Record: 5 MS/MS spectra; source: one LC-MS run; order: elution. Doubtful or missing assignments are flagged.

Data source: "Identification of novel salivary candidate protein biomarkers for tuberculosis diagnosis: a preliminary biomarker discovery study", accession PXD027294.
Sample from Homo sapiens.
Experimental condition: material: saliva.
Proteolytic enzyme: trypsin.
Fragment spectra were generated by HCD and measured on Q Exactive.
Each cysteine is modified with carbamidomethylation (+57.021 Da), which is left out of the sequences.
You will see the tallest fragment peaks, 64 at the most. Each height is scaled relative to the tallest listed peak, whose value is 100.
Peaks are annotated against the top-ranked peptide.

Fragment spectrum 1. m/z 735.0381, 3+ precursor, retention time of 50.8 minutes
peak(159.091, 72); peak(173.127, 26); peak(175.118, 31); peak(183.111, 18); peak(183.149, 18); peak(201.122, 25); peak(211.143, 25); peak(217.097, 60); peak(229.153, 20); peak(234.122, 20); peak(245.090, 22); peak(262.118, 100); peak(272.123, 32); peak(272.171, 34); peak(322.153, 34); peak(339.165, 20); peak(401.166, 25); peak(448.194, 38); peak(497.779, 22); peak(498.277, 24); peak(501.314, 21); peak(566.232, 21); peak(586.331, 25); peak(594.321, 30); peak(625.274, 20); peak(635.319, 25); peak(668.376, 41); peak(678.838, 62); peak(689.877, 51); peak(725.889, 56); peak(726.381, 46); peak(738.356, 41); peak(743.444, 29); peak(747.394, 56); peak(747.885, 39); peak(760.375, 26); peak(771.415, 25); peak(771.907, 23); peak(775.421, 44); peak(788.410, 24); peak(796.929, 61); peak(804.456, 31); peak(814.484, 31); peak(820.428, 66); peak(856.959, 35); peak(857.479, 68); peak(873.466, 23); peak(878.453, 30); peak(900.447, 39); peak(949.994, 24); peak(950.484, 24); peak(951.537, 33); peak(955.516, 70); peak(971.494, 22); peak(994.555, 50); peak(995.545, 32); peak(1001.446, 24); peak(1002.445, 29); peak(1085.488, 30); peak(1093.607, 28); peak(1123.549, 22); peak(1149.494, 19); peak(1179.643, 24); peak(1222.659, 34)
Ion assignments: {"y1 +R": 175.118, "y2 +P": 272.171, "y4 +TK": 501.314, "y6 +AK[Carbamyl]": 743.444, "y7 +N": 857.479, "y8 +H": 994.555, "y8^2+": 497.779, "y9 +V": 1093.607, "y10 +E": 1222.659, "y12^2+ +GV": 689.877, "y13^2+ +D": 747.394, "y14^2+ +V": 796.929, "y15^2+ +Y": 878.453, "y16^2+ +W": 971.494, "b2 +FN": 262.118, "b3 +W": 448.194, "y14-17^2+": 788.410, "b2-17": 245.090, "a2": 234.122, "int VDG": 272.123, "int DGVE": 401.166, "W immonium": 159.091, "y8^2+ isotope": 498.277}
Top hit: FNWYVDGVEVHNAK[Carbamyl]TKPR - 85% / something else - 15%

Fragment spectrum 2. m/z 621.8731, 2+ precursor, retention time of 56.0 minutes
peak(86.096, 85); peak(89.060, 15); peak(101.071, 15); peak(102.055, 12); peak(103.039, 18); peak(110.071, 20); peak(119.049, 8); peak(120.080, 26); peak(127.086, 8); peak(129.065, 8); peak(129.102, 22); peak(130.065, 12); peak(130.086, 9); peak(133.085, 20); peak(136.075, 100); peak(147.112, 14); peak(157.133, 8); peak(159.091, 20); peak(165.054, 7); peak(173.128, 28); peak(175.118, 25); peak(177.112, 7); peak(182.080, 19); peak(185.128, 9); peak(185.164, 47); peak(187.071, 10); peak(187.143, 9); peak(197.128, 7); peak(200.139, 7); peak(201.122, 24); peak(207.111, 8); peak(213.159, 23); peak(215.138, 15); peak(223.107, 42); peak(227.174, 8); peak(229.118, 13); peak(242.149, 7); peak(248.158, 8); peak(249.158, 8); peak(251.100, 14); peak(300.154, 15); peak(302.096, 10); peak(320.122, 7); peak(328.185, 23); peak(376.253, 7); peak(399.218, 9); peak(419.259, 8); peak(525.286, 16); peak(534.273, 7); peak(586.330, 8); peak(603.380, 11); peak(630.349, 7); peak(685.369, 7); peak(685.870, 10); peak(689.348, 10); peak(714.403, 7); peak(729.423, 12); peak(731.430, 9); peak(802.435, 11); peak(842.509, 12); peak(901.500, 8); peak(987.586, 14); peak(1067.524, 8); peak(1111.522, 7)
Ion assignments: {"y1 +K": 147.112, "y2 +T": 248.158, "y3 +K[Carbamyl]": 419.259, "y5 +AI": 603.380, "y6 +Q": 731.430, "b2 +VL": 213.159, "b3 +D": 328.185, "b4 +A": 399.218, "y1-18": 129.102, "y1-17": 130.086, "a2": 185.164, "int LDA": 300.154, "L/I immonium": 86.096, "Q immonium": 101.071}
Top hit: VLDALQAIK[Carbamyl]TK - 75% / something else - 25%

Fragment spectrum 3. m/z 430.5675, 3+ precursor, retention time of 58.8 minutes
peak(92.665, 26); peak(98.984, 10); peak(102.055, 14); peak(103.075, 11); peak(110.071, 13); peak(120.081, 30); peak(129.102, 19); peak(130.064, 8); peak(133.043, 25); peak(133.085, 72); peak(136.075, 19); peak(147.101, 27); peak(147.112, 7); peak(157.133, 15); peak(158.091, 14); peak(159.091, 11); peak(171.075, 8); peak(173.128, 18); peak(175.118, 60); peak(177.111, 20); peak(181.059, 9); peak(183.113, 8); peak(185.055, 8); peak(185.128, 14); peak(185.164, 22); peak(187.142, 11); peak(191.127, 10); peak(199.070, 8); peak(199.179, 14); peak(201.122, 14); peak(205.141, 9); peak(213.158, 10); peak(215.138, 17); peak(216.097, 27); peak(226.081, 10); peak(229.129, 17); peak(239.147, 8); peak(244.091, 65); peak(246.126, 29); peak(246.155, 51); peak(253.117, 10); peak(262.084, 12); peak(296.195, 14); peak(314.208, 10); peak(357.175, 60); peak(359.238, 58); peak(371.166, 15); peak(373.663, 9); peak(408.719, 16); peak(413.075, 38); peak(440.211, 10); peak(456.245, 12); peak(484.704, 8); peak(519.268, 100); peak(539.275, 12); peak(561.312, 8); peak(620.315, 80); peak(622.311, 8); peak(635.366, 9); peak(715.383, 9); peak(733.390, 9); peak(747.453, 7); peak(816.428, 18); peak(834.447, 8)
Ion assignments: {"y1 +R": 175.118, "y2 +A": 246.155, "y3 +L": 359.238, "y4 +C": 519.268, "y5 +T": 620.315, "y7 +TL": 834.447, "b2 +NE": 244.091, "b3 +L": 357.175, "b4 +V": 456.245, "y1-17": 158.091, "y2-17": 229.129, "y6-18": 715.383, "y7-18": 816.428, "y7-18^2+": 408.719, "b2-18": 226.081, "b5-18": 539.275, "a2": 216.097, "int LA-28": 157.133, "int VT-28": 173.128, "int VT-18": 183.113, "int LA": 185.128, "int LV-28": 185.164, "int TL-28": 187.142, "int VT": 201.122, "int LV": 213.158, "int TL": 215.138, "int TC": 262.084, "int LVT-18": 296.195, "int LVT": 314.208, "E immonium": 102.055, "C(cam) immonium": 133.043}
Top hit: NELVTLTCLAR - 99%

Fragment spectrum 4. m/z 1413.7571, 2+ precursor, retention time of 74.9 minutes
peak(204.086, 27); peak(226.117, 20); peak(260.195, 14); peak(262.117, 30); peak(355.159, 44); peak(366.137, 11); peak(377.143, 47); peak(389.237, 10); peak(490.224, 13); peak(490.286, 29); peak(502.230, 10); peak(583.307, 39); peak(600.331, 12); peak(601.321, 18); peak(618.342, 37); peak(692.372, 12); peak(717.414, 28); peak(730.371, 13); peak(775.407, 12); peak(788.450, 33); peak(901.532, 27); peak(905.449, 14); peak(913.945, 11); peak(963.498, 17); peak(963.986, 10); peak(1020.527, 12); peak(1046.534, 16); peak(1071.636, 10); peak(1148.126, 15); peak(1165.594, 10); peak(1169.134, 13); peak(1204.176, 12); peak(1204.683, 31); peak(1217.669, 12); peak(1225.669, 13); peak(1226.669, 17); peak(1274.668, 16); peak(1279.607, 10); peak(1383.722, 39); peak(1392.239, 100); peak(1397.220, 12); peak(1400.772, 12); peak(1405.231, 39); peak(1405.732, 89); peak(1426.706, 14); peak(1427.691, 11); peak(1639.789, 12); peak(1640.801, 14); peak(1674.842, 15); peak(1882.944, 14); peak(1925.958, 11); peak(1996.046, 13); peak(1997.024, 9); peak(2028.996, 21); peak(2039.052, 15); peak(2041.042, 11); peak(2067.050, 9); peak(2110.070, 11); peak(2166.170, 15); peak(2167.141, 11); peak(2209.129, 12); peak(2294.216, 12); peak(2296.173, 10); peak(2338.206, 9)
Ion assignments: {"y2 +LK": 260.195, "y3 +E": 389.237, "y4 +T": 490.286, "y5 +Q": 618.342, "y6 +V": 717.414, "y7 +A": 788.450, "y8 +L": 901.532, "y10 +AV": 1071.636, "y13 +EVT": 1400.772, "y22^2+": 1225.669, "b2 +NF": 262.117, "b3 +D": 377.143, "b4 +I": 490.224, "b12": 1426.706, "b16^2+": 913.945, "b17 +V": 1925.958, "b17^2+": 963.498, "b18 +L": 2039.052, "b19 +A": 2110.070, "b20 +V": 2209.129, "b21^2+ +Q": 1169.134, "y5-18": 600.331, "y5-17": 601.321, "y23-17^2+": 1274.668, "b16-17^2+": 905.449, "b19-18^2+": 1046.534, "precursor-17^2+": 1405.231, "precursor-17^2+ isotope": 1405.732}
Top hit: NFDIPK[Carbamyl]SVRPNDEVTAVLAVQTELK - 80% / something else - 20%

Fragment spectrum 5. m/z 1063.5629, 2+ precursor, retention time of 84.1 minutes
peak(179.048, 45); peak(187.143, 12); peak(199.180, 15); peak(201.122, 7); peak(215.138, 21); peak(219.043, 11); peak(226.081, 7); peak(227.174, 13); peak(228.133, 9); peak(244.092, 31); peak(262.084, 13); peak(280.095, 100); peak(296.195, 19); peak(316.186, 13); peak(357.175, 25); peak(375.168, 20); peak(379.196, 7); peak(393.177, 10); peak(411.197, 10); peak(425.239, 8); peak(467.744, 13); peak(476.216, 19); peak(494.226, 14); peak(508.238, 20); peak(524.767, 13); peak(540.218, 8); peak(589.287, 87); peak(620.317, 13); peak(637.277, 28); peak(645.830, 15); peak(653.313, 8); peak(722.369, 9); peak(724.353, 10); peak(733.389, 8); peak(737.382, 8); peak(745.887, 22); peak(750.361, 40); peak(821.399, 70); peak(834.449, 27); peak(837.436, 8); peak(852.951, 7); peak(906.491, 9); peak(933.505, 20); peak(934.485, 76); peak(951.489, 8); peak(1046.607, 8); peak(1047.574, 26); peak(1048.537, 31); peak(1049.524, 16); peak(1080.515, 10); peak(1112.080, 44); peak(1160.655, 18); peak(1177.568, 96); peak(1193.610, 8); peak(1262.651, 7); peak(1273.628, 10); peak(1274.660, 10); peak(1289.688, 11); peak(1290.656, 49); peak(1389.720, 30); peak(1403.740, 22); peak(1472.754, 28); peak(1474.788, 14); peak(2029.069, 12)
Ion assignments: {"y5": 620.317, "y6 +L": 733.389, "y7 +T": 834.449, "y8 +V": 933.505, "y9 +L": 1046.607, "y11 +NE": 1289.688, "y18": 2029.069, "b6": 653.313, "b7 +A": 724.353, "b8 +L": 837.436, "b9 +N": 951.489, "b10 +E": 1080.515, "b11 +L": 1193.610, "b4-18": 393.177, "b12-18": 1274.660}
Top hit: PPSEELALNELVTLTCLAR - 90%